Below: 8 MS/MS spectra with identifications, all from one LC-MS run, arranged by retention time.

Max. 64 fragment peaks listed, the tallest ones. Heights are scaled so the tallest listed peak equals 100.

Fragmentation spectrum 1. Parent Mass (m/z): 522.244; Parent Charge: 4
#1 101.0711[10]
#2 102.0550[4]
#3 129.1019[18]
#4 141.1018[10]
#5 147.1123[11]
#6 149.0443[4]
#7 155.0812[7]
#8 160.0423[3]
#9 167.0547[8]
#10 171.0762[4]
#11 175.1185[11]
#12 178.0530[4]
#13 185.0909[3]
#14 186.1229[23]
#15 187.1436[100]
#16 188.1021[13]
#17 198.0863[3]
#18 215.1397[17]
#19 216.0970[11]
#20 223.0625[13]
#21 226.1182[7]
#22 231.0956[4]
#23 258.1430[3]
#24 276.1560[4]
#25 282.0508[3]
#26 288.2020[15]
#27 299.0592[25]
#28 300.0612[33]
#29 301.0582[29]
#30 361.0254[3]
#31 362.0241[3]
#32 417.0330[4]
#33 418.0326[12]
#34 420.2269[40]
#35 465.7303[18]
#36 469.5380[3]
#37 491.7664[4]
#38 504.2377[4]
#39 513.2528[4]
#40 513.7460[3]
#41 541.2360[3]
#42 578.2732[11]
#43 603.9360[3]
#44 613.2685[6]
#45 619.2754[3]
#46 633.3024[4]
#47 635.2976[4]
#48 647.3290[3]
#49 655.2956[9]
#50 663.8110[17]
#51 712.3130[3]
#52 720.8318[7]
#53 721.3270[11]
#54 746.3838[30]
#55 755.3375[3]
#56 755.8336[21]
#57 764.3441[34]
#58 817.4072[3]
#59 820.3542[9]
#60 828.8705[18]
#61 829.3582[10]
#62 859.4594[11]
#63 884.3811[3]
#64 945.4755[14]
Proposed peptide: TLNTESNGNNSDHREEIR
Reliability: secure
Modifications: none; Share of listed intensity explained: 50%; Backbone bonds with an ion: 10 of 17; Protein: RNA polymerase II degradation factor 1 (DDB_G0270388, Q55BS4)
Explained peaks:
imm E	102.0550
y1	175.1185
a2	187.1436
int. NT-28	188.1021
int. NT-18	198.0863
b2	215.1397
int. NT	216.0970
int. TE	231.0956
y2	288.2020
y6^2	420.2269
y9^2	578.2732
y10^2	635.2976
y11-17^2	655.2956
y11^2	663.8110
y12-17^2	712.3130
y12^2	720.8318
y12^2+i	721.3270
y13-18^2	755.3375
y13-17^2	755.8336
y13^2	764.3441
y14-17^2	820.3542
y14^2	828.8705

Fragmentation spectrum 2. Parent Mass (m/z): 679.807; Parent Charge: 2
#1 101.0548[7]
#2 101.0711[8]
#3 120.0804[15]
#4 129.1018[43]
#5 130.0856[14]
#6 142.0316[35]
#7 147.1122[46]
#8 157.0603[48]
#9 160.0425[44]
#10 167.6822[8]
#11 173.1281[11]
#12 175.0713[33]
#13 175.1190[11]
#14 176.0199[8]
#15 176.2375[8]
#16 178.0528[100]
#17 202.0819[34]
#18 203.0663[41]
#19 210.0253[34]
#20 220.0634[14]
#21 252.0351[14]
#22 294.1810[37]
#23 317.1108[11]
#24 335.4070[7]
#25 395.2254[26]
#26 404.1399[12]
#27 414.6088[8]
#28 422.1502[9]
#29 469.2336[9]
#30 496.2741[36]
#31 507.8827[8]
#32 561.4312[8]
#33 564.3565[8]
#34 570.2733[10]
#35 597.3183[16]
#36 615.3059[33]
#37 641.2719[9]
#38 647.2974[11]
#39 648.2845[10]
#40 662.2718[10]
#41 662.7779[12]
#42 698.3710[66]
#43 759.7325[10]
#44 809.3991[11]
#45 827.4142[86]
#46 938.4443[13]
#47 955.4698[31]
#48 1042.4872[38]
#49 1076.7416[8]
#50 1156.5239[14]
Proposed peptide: SDNSQETTTTFK
Reliability: secure
Modifications: none; Share of listed intensity explained: 56%; Backbone bonds with an ion: 10 of 11
Explained peaks:
imm Q	101.0711
imm F	120.0804
y1-18	129.1018
y1-17	130.0856
y1	147.1122
a2	175.0713
int. NS	202.0819
b2	203.0663
y2	294.1810
b3	317.1108
y3	395.2254
b4	404.1399
y8-18^2	469.2336
y4	496.2741
y10-17^2	570.2733
y5	597.3183
y6	698.3710
y7-18	809.3991
y7	827.4142
y8-17	938.4443
y8	955.4698
y9	1042.4872

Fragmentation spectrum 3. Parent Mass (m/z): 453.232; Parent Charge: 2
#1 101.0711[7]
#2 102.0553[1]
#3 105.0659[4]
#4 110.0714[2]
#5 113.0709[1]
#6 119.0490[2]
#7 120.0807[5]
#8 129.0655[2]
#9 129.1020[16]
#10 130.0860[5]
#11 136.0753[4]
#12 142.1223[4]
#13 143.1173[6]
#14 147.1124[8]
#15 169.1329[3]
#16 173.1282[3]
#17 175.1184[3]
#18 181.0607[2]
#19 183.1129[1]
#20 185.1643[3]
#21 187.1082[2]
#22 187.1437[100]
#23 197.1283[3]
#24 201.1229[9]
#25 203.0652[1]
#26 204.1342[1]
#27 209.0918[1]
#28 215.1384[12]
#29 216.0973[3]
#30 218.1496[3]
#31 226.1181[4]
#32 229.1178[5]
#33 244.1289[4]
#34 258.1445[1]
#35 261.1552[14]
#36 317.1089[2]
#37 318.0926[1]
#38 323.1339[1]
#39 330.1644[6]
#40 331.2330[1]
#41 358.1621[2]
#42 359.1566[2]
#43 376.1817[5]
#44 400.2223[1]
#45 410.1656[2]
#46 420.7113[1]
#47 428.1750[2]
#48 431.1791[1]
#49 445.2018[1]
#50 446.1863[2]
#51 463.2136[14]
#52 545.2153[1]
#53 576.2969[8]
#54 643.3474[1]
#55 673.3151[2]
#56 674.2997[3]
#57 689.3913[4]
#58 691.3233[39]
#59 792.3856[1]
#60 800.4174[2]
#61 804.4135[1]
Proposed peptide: TIDISDNK
Reliability: secure
Modifications: none; Share of listed intensity explained: 76%; Backbone bonds with an ion: 7 of 7; Protein: Protein CARMIL (carmil, Q95VZ3)
Explained peaks:
y1-18	129.1020
y1-17	130.0860
y1	147.1124
int. IS-28	173.1282
int. IS-18	183.1129
a2	187.1437
b2-18	197.1283
int. IS	201.1229
int. SD	203.0652
b2	215.1384
int. ID	229.1178
y2-17	244.1289
y2	261.1552
int. SDN	317.1089
b3	330.1644
y3-17	359.1566
y3	376.1817
int. DISD	431.1791
y4-18	445.2018
y4-17	446.1863
y4	463.2136
y5	576.2969
y6-18	673.3151
y6-17	674.2997
y6	691.3233
y7	804.4135

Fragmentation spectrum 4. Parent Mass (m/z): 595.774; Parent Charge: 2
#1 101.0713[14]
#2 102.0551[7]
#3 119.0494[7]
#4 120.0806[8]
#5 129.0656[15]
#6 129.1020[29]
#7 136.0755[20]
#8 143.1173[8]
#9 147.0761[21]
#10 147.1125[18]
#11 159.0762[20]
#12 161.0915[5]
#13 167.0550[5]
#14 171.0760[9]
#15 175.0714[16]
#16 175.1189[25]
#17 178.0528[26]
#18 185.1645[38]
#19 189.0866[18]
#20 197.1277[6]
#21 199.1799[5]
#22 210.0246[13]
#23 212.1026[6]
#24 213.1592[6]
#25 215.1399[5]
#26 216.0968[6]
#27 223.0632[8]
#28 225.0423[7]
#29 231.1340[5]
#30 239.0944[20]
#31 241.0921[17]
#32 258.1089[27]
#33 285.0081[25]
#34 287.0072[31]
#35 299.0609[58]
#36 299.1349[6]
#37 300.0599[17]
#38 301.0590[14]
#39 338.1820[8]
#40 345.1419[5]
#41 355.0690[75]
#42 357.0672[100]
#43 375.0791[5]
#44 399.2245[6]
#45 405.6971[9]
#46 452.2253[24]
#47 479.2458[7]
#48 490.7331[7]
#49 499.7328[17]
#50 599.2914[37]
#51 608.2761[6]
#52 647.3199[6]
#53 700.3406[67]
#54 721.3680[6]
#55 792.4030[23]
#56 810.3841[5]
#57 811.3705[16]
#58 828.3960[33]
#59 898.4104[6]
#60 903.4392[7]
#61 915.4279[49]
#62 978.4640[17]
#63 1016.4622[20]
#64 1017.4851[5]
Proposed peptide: SSTSQTFNYR
Reliability: secure
Modifications: none; Share of listed intensity explained: 35%; Backbone bonds with an ion: 8 of 9; Protein: Leucine-rich repeat-containing protein (DDB_G0293308, Q54C01)
Explained peaks:
imm Q	101.0713
imm F	120.0806
imm Y	136.0755
a2	147.0761
b2	175.0714
y1	175.1189
b3-18	258.1089
y2	338.1820
b4-18	345.1419
y6-18^2	405.6971
y3	452.2253
y8-18^2	499.7328
y4	599.2914
y5	700.3406
y6-18	810.3841
y6-17	811.3705
y6	828.3960
y7-17	898.4104
y7	915.4279

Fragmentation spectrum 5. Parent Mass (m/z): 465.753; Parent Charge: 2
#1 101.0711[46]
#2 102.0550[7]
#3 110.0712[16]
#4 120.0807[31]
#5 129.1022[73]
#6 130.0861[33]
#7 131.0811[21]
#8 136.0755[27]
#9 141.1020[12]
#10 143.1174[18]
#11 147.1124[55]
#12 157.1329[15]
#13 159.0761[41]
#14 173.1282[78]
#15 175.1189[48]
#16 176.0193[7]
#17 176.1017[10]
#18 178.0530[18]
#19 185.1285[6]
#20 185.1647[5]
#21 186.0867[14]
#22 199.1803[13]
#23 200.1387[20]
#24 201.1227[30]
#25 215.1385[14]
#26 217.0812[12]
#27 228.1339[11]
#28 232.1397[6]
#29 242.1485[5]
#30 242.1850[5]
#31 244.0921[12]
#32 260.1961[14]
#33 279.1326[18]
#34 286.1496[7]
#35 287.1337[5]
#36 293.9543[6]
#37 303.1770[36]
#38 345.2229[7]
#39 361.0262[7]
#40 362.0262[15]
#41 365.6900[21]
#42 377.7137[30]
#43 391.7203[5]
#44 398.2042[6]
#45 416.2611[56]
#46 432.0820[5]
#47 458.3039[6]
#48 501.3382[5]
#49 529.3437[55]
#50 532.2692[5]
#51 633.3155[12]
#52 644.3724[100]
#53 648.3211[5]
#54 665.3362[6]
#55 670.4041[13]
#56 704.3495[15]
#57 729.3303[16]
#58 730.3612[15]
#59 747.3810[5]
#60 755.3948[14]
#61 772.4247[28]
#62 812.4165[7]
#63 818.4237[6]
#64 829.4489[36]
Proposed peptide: TGQDLLQR
Reliability: secure
Modifications: none; Share of listed intensity explained: 41%; Backbone bonds with an ion: 7 of 7; Protein: Dynein heavy chain, cytoplasmic (dhcA, P34036)
Explained peaks:
imm Q	101.0711
a2	131.0811
b2	159.0761
y1	175.1189
y2-17	286.1496
b3	287.1337
y2	303.1770
y6-18^2	377.7137
y3	416.2611
y4	529.3437
y5	644.3724
y6-17	755.3948
y6	772.4247
y7-17	812.4165
y7	829.4489

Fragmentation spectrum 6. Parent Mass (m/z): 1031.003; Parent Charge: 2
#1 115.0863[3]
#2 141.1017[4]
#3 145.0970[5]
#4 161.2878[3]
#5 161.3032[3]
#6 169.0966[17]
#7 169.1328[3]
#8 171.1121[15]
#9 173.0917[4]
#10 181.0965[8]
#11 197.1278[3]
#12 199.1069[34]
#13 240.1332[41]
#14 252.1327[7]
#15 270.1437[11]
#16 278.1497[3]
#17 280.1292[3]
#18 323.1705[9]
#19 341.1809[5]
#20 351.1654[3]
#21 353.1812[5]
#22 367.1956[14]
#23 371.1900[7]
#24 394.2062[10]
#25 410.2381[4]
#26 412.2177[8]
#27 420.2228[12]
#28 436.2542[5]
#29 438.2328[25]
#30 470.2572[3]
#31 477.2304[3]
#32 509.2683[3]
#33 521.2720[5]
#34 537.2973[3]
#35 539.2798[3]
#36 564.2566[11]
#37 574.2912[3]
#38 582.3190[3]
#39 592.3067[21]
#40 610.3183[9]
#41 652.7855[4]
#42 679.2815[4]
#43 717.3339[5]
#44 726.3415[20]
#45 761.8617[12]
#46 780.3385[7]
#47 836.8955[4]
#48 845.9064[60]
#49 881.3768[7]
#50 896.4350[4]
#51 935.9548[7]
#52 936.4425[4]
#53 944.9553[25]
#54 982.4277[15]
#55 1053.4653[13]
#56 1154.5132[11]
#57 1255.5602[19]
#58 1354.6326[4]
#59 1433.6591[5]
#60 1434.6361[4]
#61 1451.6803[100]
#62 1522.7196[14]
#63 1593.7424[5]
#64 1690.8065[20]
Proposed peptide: TAPTPAAPVTTATTTDSSNEK
Reliability: secure
Modifications: none; Share of listed intensity explained: 89%; Backbone bonds with an ion: 16 of 20; Protein: HTH La-type RNA-binding domain-containing protein (DDB_G0289333, Q54HN9)
Explained peaks:
int. AP-28	141.1017
a2	145.0970
int. AP	169.0966
int. PV-28	169.1328
int. PT-28	171.1121
b2	173.0917
int. PT-18	181.0965
int. PV	197.1278
int. PT	199.1069
int. PAA	240.1332
b3-18	252.1327
b3	270.1437
int. TPAA	341.1809
b4-18	353.1812
int. APTP	367.1956
b4	371.1900
int. PAAPV	436.2542
int. PTPAA	438.2328
int. PVTTA	470.2572
y4	477.2304
b6-18	521.2720
int. PAAPVT	537.2973
b6	539.2798
y5	564.2566
a7	582.3190
b7-18	592.3067
b7	610.3183
y6	679.2815
y14-18^2	717.3339
y14^2	726.3415
y15^2	761.8617
y7	780.3385
y17-18^2	836.8955
y17^2	845.9064
y8	881.3768
y18^2	896.4350
y19-18^2	935.9548
y19-17^2	936.4425
y19^2	944.9553
y9	982.4277
y10	1053.4653
y11	1154.5132
y12	1255.5602
y13	1354.6326
y14-18	1433.6591
y14	1451.6803
y15	1522.7196
y16	1593.7424
y17	1690.8065

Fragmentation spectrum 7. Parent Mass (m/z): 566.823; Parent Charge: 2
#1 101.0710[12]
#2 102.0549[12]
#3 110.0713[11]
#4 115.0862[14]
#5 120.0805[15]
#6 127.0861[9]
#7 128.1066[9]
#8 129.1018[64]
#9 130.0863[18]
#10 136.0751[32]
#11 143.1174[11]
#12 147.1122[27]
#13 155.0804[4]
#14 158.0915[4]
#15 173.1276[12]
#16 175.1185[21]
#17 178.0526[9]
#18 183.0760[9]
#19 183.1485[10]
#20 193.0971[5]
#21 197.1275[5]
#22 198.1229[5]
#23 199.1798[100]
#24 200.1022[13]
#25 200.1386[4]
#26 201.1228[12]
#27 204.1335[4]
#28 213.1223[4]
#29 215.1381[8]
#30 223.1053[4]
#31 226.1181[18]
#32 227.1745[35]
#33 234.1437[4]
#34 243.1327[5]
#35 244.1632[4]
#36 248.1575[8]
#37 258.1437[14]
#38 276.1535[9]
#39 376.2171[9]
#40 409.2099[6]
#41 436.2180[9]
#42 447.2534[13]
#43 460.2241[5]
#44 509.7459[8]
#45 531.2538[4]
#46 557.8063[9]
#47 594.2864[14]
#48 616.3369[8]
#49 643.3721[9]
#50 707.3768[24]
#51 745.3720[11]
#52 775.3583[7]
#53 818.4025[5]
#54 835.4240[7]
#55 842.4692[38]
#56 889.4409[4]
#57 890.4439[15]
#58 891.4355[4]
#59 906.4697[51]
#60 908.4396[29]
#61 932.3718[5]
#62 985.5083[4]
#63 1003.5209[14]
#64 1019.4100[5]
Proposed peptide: LIAQLM[+15.9949]AQTK
Reliability: secure
Modifications: oxidation on M6; Share of listed intensity explained: 52%; Backbone bonds with an ion: 8 of 9; Protein: Formin-H (forH, Q54N00)
Explained peaks:
imm Q	101.0710
y1-18	129.1018
y1-17	130.0863
y1	147.1122
a2	199.1798
b2	227.1745
y2	248.1575
y3	376.2171
y7-18^2	409.2099
y4	447.2534
prec-18^2	557.8063
y5	594.2864
y6-64	643.3721
y6	707.3768
y7-17	818.4025
y7	835.4240
y8-64	842.4692
y8-17	889.4409
y8	906.4697

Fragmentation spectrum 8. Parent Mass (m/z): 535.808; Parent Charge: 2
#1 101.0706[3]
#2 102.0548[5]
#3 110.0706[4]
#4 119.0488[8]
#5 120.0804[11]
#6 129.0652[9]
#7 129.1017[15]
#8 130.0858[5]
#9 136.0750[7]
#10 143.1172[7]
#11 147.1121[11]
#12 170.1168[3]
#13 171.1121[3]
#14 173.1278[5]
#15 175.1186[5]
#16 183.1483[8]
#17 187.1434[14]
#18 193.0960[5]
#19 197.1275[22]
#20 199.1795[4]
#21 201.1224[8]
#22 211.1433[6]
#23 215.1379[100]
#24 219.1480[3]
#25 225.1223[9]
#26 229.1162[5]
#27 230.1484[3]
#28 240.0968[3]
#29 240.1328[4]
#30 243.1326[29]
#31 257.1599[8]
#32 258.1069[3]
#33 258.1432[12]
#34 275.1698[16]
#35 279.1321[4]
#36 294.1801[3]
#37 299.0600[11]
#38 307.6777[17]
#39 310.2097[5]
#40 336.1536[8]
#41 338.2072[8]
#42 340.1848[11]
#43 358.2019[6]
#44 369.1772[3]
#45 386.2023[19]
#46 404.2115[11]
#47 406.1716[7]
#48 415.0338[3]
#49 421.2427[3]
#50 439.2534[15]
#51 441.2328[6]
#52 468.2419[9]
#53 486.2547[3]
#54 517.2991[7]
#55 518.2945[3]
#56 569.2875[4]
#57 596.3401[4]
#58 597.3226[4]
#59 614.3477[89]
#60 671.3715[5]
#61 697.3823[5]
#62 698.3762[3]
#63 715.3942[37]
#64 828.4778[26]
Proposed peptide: EIITPIEQK
Reliability: secure
Modifications: none; Share of listed intensity explained: 72%; Backbone bonds with an ion: 7 of 8; Protein: Eukaryotic translation initiation factor 3 subunit A (eif3A, Q86B20)
Explained peaks:
imm Q	101.0706
a1	102.0548
y1-18	129.1017
y1-17	130.0858
y1	147.1121
int. PI-28	183.1483
int. PI	211.1433
a2	215.1379
b2-18	225.1223
int. EQ-18	240.0968
b2	243.1326
y2-18	257.1599
int. EQ	258.1069
y2-17	258.1432
y2	275.1698
y5^2	307.6777
b3-18	338.2072
int. PIE	340.1848
y6^2	358.2019
y3-18	386.2023
y3	404.2115
b4-18	439.2534
int. TPIE	441.2328
int. PIEQ	468.2419
y4	517.2991
y5-18	596.3401
y5-17	597.3226
y5	614.3477
y6-18	697.3823
y6	715.3942
y7	828.4778

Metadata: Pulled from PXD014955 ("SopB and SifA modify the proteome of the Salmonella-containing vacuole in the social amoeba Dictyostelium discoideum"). Species in the dataset: Dictyostelium discoideum and Salmonella enterica subsp. enterica serovar Typhimurium str. 14028S. Recorded for this sample: fraction: gel slice 3. Proteins were digested with trypsin. These are HCD spectra acquired on Q Exactive.